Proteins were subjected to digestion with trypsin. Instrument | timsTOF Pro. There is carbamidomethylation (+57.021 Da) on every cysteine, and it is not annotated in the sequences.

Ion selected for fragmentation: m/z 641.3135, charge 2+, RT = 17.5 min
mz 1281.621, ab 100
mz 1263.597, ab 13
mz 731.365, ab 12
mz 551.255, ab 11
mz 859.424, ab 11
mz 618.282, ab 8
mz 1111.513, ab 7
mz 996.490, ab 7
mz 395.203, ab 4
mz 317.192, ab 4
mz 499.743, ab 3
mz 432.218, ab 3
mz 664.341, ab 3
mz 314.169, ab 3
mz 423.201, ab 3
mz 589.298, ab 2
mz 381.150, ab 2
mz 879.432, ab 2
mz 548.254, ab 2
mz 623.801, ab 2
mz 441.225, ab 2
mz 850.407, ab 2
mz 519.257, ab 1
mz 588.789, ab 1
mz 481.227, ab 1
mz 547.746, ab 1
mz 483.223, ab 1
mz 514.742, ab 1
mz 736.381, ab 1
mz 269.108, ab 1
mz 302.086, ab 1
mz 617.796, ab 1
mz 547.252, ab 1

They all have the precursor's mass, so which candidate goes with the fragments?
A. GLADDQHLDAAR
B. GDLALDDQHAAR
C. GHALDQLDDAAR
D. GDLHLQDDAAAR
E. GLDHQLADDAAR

E - GLDHQLADDAAR.

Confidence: confident, 99%
Peak identities: [(317.192, "y(3)"), (381.150, "int. DHQ"), (395.203, "a(4)"), (423.201, "b(4)"), (432.218, "y(4)"), (483.223, "b(9)^2+"), (547.252, "y(5)"), (547.746, "y(10)-17^2+"), (551.255, "b(5)"), (618.282, "y(6)"), (664.341, "b(6)"), (731.365, "y(7)"), (850.407, "b(8)"), (859.424, "y(8)"), (996.490, "y(9)"), (1111.513, "y(10)"), (1281.621, "parent")]